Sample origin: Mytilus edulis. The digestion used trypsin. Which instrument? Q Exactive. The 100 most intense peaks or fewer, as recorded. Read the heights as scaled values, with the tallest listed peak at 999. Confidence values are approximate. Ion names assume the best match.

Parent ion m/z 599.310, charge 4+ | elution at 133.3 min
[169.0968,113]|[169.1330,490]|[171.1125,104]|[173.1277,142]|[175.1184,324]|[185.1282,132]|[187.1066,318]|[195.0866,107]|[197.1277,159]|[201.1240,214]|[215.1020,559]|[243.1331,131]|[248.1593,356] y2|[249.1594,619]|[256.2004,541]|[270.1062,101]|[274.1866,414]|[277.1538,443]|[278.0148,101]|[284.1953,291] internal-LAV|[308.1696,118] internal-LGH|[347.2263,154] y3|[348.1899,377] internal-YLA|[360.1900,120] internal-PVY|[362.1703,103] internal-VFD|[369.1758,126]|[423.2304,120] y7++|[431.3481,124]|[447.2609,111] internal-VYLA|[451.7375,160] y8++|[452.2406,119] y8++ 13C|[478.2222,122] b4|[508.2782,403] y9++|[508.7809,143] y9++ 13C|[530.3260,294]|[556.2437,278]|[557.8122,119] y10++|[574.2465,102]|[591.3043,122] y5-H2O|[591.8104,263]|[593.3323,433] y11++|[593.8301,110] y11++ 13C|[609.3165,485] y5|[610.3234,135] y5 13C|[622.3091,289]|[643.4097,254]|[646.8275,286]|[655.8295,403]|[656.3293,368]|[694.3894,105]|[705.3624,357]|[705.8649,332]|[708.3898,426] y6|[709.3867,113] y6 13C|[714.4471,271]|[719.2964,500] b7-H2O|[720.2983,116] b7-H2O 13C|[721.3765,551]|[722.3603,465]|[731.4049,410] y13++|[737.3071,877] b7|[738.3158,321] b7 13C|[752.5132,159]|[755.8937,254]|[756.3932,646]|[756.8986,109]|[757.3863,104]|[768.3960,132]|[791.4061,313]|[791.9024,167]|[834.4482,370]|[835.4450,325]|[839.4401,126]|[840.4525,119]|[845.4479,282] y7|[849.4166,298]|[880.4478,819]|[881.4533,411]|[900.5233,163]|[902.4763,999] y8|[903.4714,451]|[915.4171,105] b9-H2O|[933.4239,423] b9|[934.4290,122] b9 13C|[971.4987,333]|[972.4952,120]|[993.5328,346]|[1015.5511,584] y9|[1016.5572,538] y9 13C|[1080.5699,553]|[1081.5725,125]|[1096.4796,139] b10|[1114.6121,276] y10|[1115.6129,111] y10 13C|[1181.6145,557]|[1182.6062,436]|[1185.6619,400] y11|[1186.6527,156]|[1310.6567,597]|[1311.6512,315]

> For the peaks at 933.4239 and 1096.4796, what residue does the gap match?
The difference is 163.0557, which corresponds to tyrosine (Y), residue mass 163.0633.

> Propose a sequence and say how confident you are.
YKGEN(deam)GSPVYLAVLGHVFDVTK
Posterior probability: 95%

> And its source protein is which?
Neuferricin,Neuferricin homolog (MEDL_1894, A0A8S3PXI8), residues 69 to 90.

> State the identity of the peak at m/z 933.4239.
m/z 933.4239 is due to b9, that is, the first 9 residues (YKGENGSPV), charge 1+.